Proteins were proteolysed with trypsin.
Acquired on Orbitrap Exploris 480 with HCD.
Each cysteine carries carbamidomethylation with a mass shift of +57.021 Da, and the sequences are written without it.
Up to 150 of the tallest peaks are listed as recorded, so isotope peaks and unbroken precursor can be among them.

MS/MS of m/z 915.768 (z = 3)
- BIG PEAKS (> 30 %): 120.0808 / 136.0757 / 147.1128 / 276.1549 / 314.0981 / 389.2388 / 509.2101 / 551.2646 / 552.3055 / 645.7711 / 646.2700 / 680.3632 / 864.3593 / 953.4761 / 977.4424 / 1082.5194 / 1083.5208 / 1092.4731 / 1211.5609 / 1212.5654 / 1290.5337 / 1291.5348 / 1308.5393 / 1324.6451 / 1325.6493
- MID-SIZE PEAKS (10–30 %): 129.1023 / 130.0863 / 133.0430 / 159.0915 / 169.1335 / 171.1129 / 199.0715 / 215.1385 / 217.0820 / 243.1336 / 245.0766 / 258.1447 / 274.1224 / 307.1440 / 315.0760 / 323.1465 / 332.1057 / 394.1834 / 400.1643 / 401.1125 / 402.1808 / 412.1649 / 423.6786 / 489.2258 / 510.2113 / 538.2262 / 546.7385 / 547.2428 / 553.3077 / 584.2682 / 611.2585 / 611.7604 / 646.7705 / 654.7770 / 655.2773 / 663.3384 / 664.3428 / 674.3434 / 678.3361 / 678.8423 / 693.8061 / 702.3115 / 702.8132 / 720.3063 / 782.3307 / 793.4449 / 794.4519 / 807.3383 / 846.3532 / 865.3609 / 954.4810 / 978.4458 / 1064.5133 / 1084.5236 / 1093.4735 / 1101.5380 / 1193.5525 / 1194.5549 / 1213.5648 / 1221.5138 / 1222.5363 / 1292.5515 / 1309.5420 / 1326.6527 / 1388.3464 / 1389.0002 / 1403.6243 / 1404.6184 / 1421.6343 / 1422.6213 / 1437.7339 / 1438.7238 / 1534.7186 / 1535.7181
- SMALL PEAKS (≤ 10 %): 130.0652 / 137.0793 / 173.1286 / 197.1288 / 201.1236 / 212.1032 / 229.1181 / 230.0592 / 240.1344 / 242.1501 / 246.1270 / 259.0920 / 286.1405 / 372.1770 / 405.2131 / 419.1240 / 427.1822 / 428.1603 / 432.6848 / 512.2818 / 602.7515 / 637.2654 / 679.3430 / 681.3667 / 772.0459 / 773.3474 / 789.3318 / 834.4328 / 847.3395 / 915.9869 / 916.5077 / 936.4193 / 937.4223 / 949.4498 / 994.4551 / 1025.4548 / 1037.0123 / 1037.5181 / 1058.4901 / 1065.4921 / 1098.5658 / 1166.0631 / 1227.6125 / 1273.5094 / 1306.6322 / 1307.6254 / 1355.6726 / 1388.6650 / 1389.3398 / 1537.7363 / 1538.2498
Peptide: ANHADPNSGLDESILEECLQYLEK
P(correct): 0.90
Mods: only the fixed ones; Elemental formula: C116H181N31O44S; Specificity: one end was not made by the enzyme; Order not fixed by the main ion series: A1-H3, P6-N7
Annotation: y_1-H2O+ at 129.1023, y_1-NH3+ at 130.0863, immonium C(cam) at 133.0430, immonium Y at 136.0757, immonium Y iso1 at 137.0793, y_1+ at 147.1128, int GL at 171.1129, int SI-CO at 173.1286, int ES-H2O at 199.0715, int SI at 201.1236, int PN at 212.1032, int LE-CO at 215.1385, int ES at 217.0820, int LD at 229.1181, int LQ at 242.1501, int LE at 243.1336, int DE at 245.0766, int CL-CO at 246.1270, y_2-H2O+ at 258.1447, int EE at 259.0920, int CL at 274.1224, y_2+ at 276.1549, int GLD at 286.1405, b_3+ at 323.1465, int LEE at 372.1770, y_3+ at 389.2388, b_4+ at 394.1834, int EEC-H2O at 401.1125, int CLQ at 402.1808, int LQY at 405.2131, int EEC at 419.1240, b_9-H2O++ at 423.6786, b_9++ at 432.6848, b_10++ at 489.2258, b_5+ at 509.2101, b_5+ iso1 at 510.2113, b_11-NH3++ at 538.2262, b_11++ at 546.7385, b_11++ iso1 at 547.2428, y_4+ at 552.3055, y_4+ iso1 at 553.3077, int PNSGLD at 584.2682, b_12-NH3++ at 602.7515, b_12++ at 611.2585, b_12++ iso1 at 611.7604, b_13-H2O++ at 645.7711, b_13-H2O++ iso1 at 646.2700, b_13-H2O++ iso2 at 646.7705, b_13++ at 654.7770, b_13++ iso1 at 655.2773, y_5-NH3+ at 663.3384, y_5-NH3+ iso1 at 664.3428, y_5+ at 680.3632, y_5+ iso1 at 681.3667, b_14-H2O++ at 702.3115, b_14-H2O++ iso1 at 702.8132, b_7+ at 720.3063, b_8-H2O+ at 789.3318, y_6+ at 793.4449, y_6+ iso1 at 794.4519, b_8+ at 807.3383, b_9-H2O+ at 846.3532, b_9-NH3+ at 847.3395, b_9+ at 864.3593, b_9+ iso1 at 865.3609, a_10+ at 949.4498, y_7+ at 953.4761, y_7+ iso1 at 954.4810, b_10+ at 977.4424, b_10+ iso1 at 978.4458, y_8-H2O+ at 1064.5133, y_8-NH3+ at 1065.4921, y_8+ at 1082.5194, y_8+ iso1 at 1083.5208, y_8+ iso2 at 1084.5236, b_11+ at 1092.4731, b_11+ iso1 at 1093.4735, y_9-H2O+ at 1193.5525, y_9-H2O+ iso1 at 1194.5549, y_9+ at 1211.5609, y_9+ iso1 at 1212.5654, y_9+ iso2 at 1213.5648, b_12+ at 1221.5138, b_13-H2O+ at 1290.5337, b_13-H2O+ iso1 at 1291.5348, y_10-H2O+ at 1306.6322, y_10-H2O+ iso1 at 1307.6254, b_13+ at 1308.5393, b_13+ iso1 at 1309.5420, y_10+ at 1324.6451, y_10+ iso1 at 1325.6493, y_10+ iso2 at 1326.6527, b_14-H2O+ at 1403.6243, b_14-H2O+ iso1 at 1404.6184, b_14+ at 1421.6343, y_11+ at 1437.7339, b_15+ at 1534.7186, b_15+ iso1 at 1535.7181